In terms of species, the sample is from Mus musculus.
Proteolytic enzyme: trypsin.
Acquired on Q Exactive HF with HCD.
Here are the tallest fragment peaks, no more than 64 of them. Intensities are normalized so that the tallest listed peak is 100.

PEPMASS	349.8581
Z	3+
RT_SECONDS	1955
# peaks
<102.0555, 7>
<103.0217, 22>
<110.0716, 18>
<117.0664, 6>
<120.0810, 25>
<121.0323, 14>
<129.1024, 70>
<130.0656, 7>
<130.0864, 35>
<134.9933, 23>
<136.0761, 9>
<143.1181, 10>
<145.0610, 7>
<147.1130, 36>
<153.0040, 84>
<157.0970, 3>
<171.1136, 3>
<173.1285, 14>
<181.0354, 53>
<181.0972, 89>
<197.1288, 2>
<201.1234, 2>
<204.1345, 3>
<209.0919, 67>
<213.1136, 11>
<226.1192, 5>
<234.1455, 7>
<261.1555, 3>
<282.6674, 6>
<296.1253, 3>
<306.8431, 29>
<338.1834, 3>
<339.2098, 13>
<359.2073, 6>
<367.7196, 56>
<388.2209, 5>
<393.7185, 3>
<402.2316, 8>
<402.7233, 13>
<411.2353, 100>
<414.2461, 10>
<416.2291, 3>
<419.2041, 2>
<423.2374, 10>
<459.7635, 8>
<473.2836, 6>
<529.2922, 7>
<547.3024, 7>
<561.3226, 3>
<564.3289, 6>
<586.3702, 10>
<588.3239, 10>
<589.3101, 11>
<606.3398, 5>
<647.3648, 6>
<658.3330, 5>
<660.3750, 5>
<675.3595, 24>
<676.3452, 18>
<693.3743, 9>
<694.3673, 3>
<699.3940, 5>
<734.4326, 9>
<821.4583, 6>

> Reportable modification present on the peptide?
No, nothing to report.

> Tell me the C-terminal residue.
Lysine, written K.

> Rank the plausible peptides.
EPSGLRFNK
Estimated probability: 0.99

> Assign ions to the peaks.
102.0555 -> a1; 120.0810 -> imm(F); 129.1024 -> y1-H2O; 130.0864 -> y1-NH3; 147.1130 -> y1; 209.0919 -> b2-H2O; 261.1555 -> y2; 282.6674 -> y4(2+); 296.1253 -> b3-H2O; 306.8431 -> y8(3+); 339.2098 -> y5(2+); 359.2073 -> y6-NH3(2+); 367.7196 -> y6(2+); 402.2316 -> y7-H2O(2+); 402.7233 -> y7-NH3(2+); 411.2353 -> y7(2+); 414.2461 -> int SGLR; 459.7635 -> y8(2+); 547.3024 -> y4-NH3; 564.3289 -> y4; 660.3750 -> y5-NH3; 734.4326 -> y6; 821.4583 -> y7